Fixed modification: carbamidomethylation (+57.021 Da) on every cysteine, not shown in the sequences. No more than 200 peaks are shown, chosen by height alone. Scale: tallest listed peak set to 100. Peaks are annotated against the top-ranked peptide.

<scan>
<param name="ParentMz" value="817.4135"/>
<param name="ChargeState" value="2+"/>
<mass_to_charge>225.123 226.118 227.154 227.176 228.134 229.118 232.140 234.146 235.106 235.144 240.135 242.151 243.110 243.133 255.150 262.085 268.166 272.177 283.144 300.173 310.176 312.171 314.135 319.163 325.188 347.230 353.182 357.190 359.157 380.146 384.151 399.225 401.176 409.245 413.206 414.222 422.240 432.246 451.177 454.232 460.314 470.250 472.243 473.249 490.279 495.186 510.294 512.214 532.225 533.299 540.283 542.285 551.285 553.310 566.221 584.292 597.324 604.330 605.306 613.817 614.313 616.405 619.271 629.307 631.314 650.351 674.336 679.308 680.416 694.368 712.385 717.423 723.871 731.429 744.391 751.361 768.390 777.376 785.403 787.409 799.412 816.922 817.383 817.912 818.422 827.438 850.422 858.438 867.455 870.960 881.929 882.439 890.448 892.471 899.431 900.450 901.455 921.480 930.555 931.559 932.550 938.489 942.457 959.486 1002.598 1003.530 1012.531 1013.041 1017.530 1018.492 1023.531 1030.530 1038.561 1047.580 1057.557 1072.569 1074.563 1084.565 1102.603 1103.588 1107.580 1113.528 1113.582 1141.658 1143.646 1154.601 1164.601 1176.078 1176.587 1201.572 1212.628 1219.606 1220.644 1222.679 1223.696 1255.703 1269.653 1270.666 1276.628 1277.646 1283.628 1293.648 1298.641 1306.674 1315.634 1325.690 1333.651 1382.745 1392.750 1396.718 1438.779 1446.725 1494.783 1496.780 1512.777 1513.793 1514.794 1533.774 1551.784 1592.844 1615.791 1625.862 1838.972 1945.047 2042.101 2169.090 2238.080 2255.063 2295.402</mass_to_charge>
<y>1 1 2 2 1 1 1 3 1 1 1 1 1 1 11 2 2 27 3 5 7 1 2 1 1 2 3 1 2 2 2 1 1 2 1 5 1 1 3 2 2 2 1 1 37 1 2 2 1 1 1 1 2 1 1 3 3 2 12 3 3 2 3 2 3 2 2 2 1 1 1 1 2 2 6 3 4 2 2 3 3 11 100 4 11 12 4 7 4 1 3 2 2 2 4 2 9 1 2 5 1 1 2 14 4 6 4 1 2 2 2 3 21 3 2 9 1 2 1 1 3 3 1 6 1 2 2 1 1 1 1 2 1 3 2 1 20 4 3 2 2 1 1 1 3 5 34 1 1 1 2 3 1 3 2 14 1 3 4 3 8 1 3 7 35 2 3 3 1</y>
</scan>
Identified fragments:
internal LGG	228.134
internal GGM[Oxidation]	262.085
a2	272.177
b2	300.173
y2	310.176
b3	357.190
y3	409.245
y4	510.294
y5	597.324
b6	674.336
y13++	723.871
y6	744.391
y7	858.438
y8-NH3	942.457
y8	959.486
b9-H2O	1018.492
y9	1072.569
y11-CH4SO	1212.628
y10	1219.606
y12-CH4SO	1269.653
y12-CH4SO isotope	1270.666
y11	1276.628
y12-H2O	1315.634
y12	1333.651
y13	1446.725
Peptide matches:
1) WLGGM[Oxidation]LTNFSTVYK picked at isotope +1 90%
PTMs: oxidation on M5 | Elemental formula: C76H113N17O21S | Calculated mass: 1631.8018 Da | Share of listed intensity explained: 23% | Bond coverage: 12 of 13 | Observed mass: 1632.812 Da (M+1 peak) | Residues the ladder does not order: Y13-K14

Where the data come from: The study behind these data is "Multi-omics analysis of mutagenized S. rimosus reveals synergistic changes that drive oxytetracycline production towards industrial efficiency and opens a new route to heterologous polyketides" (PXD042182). The sample under study is from Streptomyces rimosus subsp. rimosus. Cleavage enzyme: trypsin. Data were collected on Q Exactive HF. Fragments with a clear isotope pattern were recalculated as singly charged ions.